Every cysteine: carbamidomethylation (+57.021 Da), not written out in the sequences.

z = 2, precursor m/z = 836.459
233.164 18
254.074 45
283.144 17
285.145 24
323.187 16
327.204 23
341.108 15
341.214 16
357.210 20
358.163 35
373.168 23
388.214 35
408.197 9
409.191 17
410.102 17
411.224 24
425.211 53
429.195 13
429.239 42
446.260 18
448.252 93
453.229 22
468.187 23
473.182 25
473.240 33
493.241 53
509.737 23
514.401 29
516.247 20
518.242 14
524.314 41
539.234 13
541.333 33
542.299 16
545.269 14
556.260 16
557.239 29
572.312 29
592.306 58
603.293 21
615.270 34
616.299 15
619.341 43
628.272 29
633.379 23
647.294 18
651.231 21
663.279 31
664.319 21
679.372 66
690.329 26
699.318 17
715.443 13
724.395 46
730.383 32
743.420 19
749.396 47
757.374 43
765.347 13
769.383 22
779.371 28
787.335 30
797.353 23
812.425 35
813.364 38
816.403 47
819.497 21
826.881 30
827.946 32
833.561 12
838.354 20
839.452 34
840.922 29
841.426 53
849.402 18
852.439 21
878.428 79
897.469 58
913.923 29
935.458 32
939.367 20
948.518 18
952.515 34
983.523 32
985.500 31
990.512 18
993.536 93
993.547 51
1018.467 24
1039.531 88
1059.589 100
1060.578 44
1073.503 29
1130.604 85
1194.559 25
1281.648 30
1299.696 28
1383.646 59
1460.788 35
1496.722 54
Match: LVDTIHFMDILNLK
Match confidence: fairly confident
Mods: none
Formula: C77H126N18O21S
Calculated mass: 1670.9066 Da
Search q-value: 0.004
Measured neutral mass: 1670.903 Da
Assignments: 715.443 [y6]; 993.547 [y8]; 1130.604 [y9]; 730.383 [y12++]; 429.239 [b4]; 679.372 [b6]; 357.210 [y3-NH3]; 411.224 [b4-H2O]; 524.314 [b5-H2O]; 827.946 [precursor-NH3++]

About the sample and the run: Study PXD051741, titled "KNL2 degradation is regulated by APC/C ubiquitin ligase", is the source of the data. The specimen is from Arabidopsis thaliana. Sample conditions: extract: IgG bead affinity purification, in-gel tryptic digest. Proteins were subjected to digestion with trypsin. Spectra from maXis.